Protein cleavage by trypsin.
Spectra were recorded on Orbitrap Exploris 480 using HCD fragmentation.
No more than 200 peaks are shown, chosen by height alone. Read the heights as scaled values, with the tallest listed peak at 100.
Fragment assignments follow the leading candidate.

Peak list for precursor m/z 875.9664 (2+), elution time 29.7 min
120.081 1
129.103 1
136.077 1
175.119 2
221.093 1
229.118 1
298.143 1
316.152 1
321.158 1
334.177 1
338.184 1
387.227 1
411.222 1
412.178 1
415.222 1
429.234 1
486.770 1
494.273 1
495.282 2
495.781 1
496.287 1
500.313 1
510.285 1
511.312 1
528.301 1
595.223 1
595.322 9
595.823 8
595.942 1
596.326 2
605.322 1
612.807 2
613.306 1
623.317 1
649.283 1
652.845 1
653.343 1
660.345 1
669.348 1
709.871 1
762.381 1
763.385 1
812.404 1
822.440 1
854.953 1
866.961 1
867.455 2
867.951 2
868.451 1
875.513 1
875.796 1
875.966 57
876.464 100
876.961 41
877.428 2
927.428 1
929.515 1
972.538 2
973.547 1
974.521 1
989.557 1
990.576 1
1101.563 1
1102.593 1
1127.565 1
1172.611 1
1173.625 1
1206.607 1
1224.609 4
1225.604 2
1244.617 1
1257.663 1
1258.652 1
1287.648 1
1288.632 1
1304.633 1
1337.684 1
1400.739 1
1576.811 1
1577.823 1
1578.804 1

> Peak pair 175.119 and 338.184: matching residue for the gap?
The peaks are 163.065 apart, matching tyrosine (Y) with residue mass 163.063.

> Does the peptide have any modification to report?
Modifications to report: none.

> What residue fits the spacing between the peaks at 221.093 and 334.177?
The spacing comes out at 113.084. That corresponds to leucine or isoleucine (L/I), residue mass 113.084.

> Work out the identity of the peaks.
y1 (175.12), y2 (338.18), y4 (494.27), y5 (623.32), y8 (989.56), y8++ (495.28), y10++ (595.32), b2 (221.09), b3 (334.18), b11 (1257.66), b14 (1576.81), y2-NH3 (321.16), y8-NH3 (972.54), y8-NH3++ (486.77), y9-NH3 (1101.56), y10-NH3 (1172.61), y11-NH3 (1287.65), y12-NH3 (1400.74), precursor-H2O++ (866.96), precursor-NH3++ (867.46), precursor++ (875.97), internal LD (229.12), internal AEP (298.14), internal EPIR (496.29), imm(Y) (136.08), y8++ iso1 (495.78), y10++ iso1 (595.82), y10++ iso2 (596.33), precursor-NH3++ iso1 (867.95), precursor-NH3++ iso2 (868.45), precursor++ iso1 (876.46), precursor++ iso2 (876.96), y8-NH3 iso1 (973.55), b14 iso1 (1577.82)

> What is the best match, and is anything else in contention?
YGILDAEPIREGVYR
Est. probability: 99%

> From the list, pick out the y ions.
y1, y2, y4, y5, y8 and y10.

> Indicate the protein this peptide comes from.
UTP--glucose-1-phosphate uridylyltransferase (SAMN02745219_02181, A0A1M6I1H1, Desulfofundulus thermosubterraneus), residues 169 to 183.